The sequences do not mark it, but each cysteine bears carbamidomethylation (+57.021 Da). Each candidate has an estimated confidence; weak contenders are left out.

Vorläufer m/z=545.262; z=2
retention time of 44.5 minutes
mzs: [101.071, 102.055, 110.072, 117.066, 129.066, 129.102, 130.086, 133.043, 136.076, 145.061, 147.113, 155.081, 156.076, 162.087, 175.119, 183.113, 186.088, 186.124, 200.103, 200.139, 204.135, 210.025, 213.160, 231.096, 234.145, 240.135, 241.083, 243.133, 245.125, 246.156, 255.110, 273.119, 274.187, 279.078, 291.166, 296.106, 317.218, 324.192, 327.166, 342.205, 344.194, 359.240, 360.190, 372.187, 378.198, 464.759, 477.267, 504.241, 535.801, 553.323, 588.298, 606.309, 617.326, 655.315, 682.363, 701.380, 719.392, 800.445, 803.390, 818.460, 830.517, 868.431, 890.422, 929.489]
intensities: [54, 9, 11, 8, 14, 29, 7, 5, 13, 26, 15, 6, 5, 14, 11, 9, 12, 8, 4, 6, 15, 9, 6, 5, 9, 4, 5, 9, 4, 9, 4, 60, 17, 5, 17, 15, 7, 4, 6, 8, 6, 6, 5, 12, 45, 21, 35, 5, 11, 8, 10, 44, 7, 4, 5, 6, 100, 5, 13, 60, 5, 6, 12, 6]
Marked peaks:
ion	m/z
y1	175.119
y2	274.187
y4	504.241
y5	617.326
y7	803.390
y8	890.422
b2	129.066
b3	200.103
y3-NH3	372.187
a2	101.071
Imm-E	102.055
Suggested sequence: GAASGEIDDVR
Match probability: 99%
Modified residues: none; Bonds covered: 7 of 10; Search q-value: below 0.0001; Protein: NAD-capped RNA hydrolase NUDT12 (DPMN_110857, A0A9D4QP83); Residues: 51-61; Precursor neutral mass: 1088.509 Da; Order taken from the database: G1-A2, G5-E6
Looks chimeric with: SGQVLEVSGSK, 2+, precursor 545.79. Ions: b2 145.061, y1 147.113, y2 234.145, b3 273.119, y3 291.166, y4 378.198, y5 477.267, y6 606.309, y7 719.392, y8 818.460

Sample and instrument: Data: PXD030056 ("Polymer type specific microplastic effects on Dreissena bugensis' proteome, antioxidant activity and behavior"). The sample was sourced from Dreissena rostriformis bugensis. Sample details: material: digestive gland. Protein cleavage by trypsin. Note that the instrument was Q Exactive HF-X.